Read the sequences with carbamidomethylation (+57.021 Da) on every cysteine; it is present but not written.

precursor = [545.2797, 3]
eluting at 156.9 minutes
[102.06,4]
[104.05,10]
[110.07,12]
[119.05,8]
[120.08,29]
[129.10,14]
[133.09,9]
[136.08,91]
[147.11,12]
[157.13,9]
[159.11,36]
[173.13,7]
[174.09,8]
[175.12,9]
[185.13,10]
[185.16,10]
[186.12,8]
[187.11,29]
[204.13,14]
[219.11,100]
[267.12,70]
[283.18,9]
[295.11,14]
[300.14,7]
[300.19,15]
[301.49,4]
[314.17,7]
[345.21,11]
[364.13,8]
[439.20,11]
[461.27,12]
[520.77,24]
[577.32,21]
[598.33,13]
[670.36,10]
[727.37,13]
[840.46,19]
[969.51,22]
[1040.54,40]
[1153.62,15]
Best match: YMSVIAELEHSGLGK
Est. probability: 0.99
Modifications: none
Formula: C72H116N18O23S
Monoisotopic mass: 1632.8181 Da
Share of listed intensity explained: 71%
Bonds covered: 11 of 14
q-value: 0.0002
From protein: ATP synthase mitochondrial F1 complex assembly factor 1 (ATPAF1, A0A8V0ZT65)
Protein's organism: Gallus gallus
Neutral mass: 1632.817 Da
Residues the ladder does not order: Y1-M2, S3-V4, S11-G12
What each peak is: y1 147.11, y2 204.13, y3 2+ 159.11, y5 461.27, y6 598.33, y7 727.37, y8 840.46, y9 969.51, y10 1040.54, y10 2+ 520.77, y11 1153.62, y11 2+ 577.32, y13 2+ 670.36, b2 295.11, y1-H2O 129.10, y2-H2O 186.12, y2-NH3 187.11, y3-NH3 300.19, b3-H2O 364.13, a2 267.12, IA-CO internal 157.13, IA internal 185.13, IAE internal 314.17, E immonium 102.06, M immonium 104.05, H immonium 110.07, Y immonium 136.08

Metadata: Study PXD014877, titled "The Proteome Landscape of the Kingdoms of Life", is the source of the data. The sample: organism: Gallus gallus; fraction: high-pH fraction 7. Proteins were digested with trypsin. Instrument and fragmentation method: Q Exactive, HCD.